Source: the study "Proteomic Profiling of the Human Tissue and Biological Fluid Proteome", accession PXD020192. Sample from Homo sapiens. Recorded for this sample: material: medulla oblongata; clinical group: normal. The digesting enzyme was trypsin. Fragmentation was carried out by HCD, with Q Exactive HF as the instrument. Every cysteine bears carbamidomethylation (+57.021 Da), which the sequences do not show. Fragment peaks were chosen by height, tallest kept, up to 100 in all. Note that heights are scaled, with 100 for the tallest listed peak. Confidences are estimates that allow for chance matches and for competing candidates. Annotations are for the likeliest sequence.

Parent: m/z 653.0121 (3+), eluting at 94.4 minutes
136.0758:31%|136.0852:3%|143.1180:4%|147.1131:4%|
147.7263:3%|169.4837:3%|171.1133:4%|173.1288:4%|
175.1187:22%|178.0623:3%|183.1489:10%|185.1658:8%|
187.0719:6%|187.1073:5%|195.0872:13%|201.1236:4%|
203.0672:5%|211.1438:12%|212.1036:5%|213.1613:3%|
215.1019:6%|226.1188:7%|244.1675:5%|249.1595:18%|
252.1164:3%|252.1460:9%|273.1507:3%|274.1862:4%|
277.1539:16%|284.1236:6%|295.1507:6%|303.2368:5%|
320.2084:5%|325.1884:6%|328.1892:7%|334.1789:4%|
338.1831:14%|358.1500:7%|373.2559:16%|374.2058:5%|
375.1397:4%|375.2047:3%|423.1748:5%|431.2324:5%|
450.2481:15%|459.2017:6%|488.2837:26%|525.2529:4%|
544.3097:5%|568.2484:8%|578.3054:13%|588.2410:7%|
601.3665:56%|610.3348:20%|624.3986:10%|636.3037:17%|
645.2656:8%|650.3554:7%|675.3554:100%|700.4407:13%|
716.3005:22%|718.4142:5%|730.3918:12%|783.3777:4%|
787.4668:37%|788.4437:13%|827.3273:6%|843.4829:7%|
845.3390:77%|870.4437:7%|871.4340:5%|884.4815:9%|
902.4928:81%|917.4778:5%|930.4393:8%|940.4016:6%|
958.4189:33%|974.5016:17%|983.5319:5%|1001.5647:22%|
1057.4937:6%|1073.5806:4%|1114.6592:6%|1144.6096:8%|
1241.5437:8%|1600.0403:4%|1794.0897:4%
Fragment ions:
- 136.08: immonium Y
- 175.12: y1
- 249.16: a2
- 277.15: b2
- 334.18: internal-LYG
- 338.18: y6++
- 374.21: internal-LYP
- 431.23: internal-PLYG
- 450.25: y4
- 544.31: internal-PLYGL
- 578.31: y5
- 650.36: b5
- 675.36: y6
- 788.44: y7
- 870.44: b7
- 917.48: y8
- 974.50: y9
- 983.53: b8
- 1144.61: y11
Putative peptide: YLYPLYGLGELPQGFAR
Assignment confidence: 0.99
Molecular formula: C95H137N21O24 | Monoisotopic mass: 1956.0145 Da | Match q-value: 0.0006 | Observed mass: 1956.014 Da | Specificity: one end was not made by the enzyme | Stretches of unproven order: Y1-L2, Y3-L5, G14-A16